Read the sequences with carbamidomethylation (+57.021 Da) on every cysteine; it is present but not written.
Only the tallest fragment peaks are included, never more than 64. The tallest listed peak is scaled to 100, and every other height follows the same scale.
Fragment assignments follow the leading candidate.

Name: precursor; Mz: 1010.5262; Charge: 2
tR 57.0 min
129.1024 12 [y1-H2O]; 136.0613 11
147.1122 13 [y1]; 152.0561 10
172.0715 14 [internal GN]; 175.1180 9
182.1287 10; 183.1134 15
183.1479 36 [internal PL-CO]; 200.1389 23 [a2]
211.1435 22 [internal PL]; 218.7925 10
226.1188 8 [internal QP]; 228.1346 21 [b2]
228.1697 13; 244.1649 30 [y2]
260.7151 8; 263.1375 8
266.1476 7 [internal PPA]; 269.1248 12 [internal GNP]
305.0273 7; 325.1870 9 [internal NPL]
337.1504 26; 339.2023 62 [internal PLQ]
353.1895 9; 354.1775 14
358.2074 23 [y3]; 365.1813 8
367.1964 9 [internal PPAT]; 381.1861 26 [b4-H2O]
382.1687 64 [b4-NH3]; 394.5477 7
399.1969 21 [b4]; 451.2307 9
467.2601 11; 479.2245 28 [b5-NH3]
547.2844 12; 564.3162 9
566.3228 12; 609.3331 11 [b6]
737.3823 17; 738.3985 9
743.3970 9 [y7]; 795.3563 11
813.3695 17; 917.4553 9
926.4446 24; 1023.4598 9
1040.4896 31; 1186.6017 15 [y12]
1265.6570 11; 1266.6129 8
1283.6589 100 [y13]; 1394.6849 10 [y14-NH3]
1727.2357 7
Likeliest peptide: QVGNPLQPPATSSGSQINPK - 99%
Modified residues: none | Theoretical neutral mass: 2019.0385 Da | Intensity explained: 61% | Bonds covered: 9 of 19 | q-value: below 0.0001 | Taxon: Proteus mirabilis | Measured neutral mass: 2019.038 Da

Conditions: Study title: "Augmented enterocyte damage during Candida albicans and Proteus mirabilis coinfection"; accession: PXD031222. The study's record names Candida albicans and Proteus mirabilis HI4320. Recorded for this sample: strain: HI4320; medium: KBM cell culture medium; treatment: none (unconditioned medium); time: 5 h. The proteins were cleaved with trypsin. The mass spectrometer was Q Exactive HF.